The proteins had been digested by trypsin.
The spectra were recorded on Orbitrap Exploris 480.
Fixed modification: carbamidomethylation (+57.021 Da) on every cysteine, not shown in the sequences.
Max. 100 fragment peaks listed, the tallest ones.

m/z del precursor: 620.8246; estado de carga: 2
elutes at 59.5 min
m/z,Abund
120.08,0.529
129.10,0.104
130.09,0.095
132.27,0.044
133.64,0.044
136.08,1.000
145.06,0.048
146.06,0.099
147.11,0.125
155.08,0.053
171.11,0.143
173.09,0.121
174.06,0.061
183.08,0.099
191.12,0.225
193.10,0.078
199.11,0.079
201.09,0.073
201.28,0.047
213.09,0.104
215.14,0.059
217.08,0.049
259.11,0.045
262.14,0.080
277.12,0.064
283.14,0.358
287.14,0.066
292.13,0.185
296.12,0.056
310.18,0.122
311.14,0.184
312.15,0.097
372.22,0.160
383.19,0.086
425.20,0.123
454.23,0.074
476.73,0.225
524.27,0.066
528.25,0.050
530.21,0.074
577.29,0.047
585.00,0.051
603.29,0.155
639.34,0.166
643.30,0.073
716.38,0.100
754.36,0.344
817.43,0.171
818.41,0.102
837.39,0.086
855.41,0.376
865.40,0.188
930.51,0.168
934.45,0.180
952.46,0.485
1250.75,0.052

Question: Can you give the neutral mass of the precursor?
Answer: The calculation (m/z − 1.00728) × 2 returns 1239.635 Da.

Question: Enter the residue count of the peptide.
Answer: Residues: 11.

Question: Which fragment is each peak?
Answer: 147.11 (y1 +K), 372.22 (y4 +PAG), 603.29 (y6 +AC), 716.38 (y7 +I), 817.43 (y8 +T), 930.51 (y9 +L), 311.14 (b2 +FY), 129.10 (y1-H2O), 130.09 (y1-NH3), 283.14 (a2), 120.08 (Imm-F), 136.08 (Imm-Y)

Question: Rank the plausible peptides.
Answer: FYLTIACPAGK
How sure: very strong, 99%